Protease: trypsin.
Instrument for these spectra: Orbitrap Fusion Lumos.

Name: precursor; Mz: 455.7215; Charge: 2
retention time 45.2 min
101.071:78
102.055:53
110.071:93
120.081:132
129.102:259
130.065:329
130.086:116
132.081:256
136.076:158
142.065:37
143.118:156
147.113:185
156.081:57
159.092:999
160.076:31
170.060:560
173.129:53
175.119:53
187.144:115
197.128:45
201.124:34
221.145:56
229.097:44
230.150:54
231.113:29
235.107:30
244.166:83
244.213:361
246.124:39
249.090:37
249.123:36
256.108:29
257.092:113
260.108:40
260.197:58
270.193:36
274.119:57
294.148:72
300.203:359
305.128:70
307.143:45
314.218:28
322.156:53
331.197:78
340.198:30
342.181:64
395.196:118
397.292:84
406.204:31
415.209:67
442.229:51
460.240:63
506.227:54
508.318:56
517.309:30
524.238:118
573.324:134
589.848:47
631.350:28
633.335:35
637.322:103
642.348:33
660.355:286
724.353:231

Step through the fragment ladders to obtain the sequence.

The neutral mass calculated from the precursor m/z 455.7215 and charge 2+ is 909.428 Da.

In the y series, reading runs from the C-terminus and begins at water plus a proton (19.018):
y1 147.113: +128.095 = K
y2 294.148: +147.035 = M(+15.99)
y3 395.196: +101.048 = T
y4 524.238: +129.042 = E
y5 637.322: +113.084 = L/I
y6 724.353: +87.031 = S
What remains between the final y ion and the whole peptide (MH+)? 186.08 = W

Assigned peptide WSLETM[+15.9949]K, theoretical mass 909.427 Da. Caveat: nothing in these steps tells L from I.

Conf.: confident, 99%
What each peak is: [(102.055, "imm. E"), (129.102, "y1-H2O"), (130.086, "y1-NH3"), (147.113, "y1"), (159.092, "imm. W"), (230.150, "y2-CH4SO"), (246.124, "a2"), (256.108, "b2-H2O"), (274.119, "b2"), (294.148, "y2"), (331.197, "y3-CH4SO"), (395.196, "y3"), (460.240, "y4-CH4SO"), (506.227, "y4-H2O"), (524.238, "y4"), (573.324, "y5-CH4SO"), (637.322, "y5"), (660.355, "y6-CH4SO"), (724.353, "y6")]